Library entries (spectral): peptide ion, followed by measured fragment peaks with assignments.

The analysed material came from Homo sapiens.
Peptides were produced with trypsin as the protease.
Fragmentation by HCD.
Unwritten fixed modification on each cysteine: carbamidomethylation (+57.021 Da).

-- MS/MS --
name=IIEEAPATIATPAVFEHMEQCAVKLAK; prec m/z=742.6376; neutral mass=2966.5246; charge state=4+
ProductMz	abundance	ion
129.10	26.7	y1-H2O
141.10	20.8	AP-CO internal
169.10	37.2	AP internal
187.14	9.4
199.18	90.3	a2
227.18	41.1	b2
243.13	9.3	IE internal
252.13	20.7	PAT-H2O internal
259.09	14.2	EE internal
268.17	13.9	PAV internal
270.14	25.0	PAT internal
330.13	16.9	EEA internal
331.23	15.6	y3
356.22	8.6	b3
365.22	8.4
443.21	16.3	IEEA internal
454.27	9.2	PATIA internal
459.33	15.0	y4
460.76	9.0
485.26	8.9	b4
556.30	22.3	b5
619.98	21.5	y16^3+
657.84	8.6	y11^2+
795.89	14.2	y13^2+
798.75	10.0
807.42	23.6	b8-H2O
820.90	10.7
825.43	26.1	b8
845.43	17.0	y14^2+
880.94	14.2	y15^2+
929.47	100.0	y16^2+
979.99	34.6	y17^2+
1006.51	14.9	y18-H2O^2+
1015.51	38.9	y18^2+
1072.05	13.0	y19^2+
1122.58	13.9	y20^2+
1177.60	13.6	y10
1314.66	15.1	y11
1399.61	9.5
1590.78	8.8	y13
Match confidence: 99%

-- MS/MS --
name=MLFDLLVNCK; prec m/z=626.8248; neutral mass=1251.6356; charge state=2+
ProductMz	abundance	ion
110.07	26.2
120.08	100.0	imm F
129.10	43.4	y1-H2O
136.08	25.3
172.12	19.5
175.12	24.1
203.12	29.1
217.14	88.9	a2
245.13	27.2	b2
251.12	24.2
288.20	41.5
307.14	16.1	y2
357.18	13.2
376.19	12.4	LFD internal
404.16	8.7	y3-NH3
421.19	28.5	y3
489.27	7.0	LFDL internal
520.25	20.2	y4
555.36	10.1
559.35	6.1
570.35	5.9
616.39	7.1
633.34	17.6	y5
635.36	5.7
683.46	10.2
730.41	10.0
731.41	13.3
746.42	10.8	y6
782.52	8.9
802.48	6.5
843.45	5.9
858.47	5.6
859.47	10.8
861.45	23.5	y7
915.56	5.8
972.56	14.5
973.56	14.6
1008.52	34.6	y8
1059.58	6.5
1121.60	5.8	y9
Match confidence: 99%

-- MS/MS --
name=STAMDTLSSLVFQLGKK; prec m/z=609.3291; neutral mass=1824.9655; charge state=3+
ProductMz	abundance	ion
116.07	68.1
129.10	36.2	y1-H2O
143.08	53.0
161.09	65.3	a2
171.08	72.0	b2-H2O
189.09	51.6	b2
201.12	12.0	LS internal
203.08	13.1	AM internal
217.08	14.3	DT internal
242.11	48.8	b3-H2O
247.07	14.3	MD internal
260.12	12.3	b3
312.16	14.2	DTL-H2O internal
318.11	11.8	AMD internal
330.11	11.2	MDT-H2O internal
330.16	6.3	DTL internal
332.23	22.3	y3
348.12	17.6	MDT internal
401.15	8.3
419.16	16.3	TAMD internal
445.31	20.5	y4
504.25	5.2
519.29	4.4
520.29	4.7
553.83	13.7	y10^2+
556.35	5.9	y5-NH3
573.37	12.0	y5
660.90	12.3	y12^2+
718.41	22.1	y13^2+
720.44	63.2	y6
783.93	15.9	y14^2+
819.52	43.2
819.95	9.3
932.59	24.0	y8
1019.62	47.1	y9
1088.64	4.9	y10-H2O
1106.66	100.0	y10
1219.74	21.4	y11
1320.79	7.9	y12
1435.82	8.2	y13
Match confidence: 99%

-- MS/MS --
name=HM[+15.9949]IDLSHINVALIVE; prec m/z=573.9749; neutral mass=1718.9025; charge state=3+
ProductMz	abundance	ion
110.07	35.2	imm H
120.08	63.0
129.10	34.5
136.08	42.9
148.06	41.5	y1
175.12	15.9
201.12	8.9	LS internal
212.10	8.6
213.16	5.2	IV internal
247.13	21.7	y2
272.17	8.8
285.10	5.7	b2
307.14	2.7
318.18	3.1
319.14	3.0
325.19	5.3
374.21	3.5
404.71	2.8
425.70	15.3	b7^2+
468.24	3.4
482.24	10.3	b8^2+
539.26	55.6	b9^2+
588.79	66.4	b10^2+
592.31	11.1
624.31	100.0	b11^2+
631.32	8.7
680.85	19.4	b12^2+
691.33	11.4
714.38	3.0
715.38	4.7
731.47	7.7
778.39	3.2
789.42	4.8
804.42	13.2
808.41	2.8
828.44	4.0
830.54	8.0
850.39	3.3	b7
1004.53	3.9
1109.58	2.9
Match confidence: 99%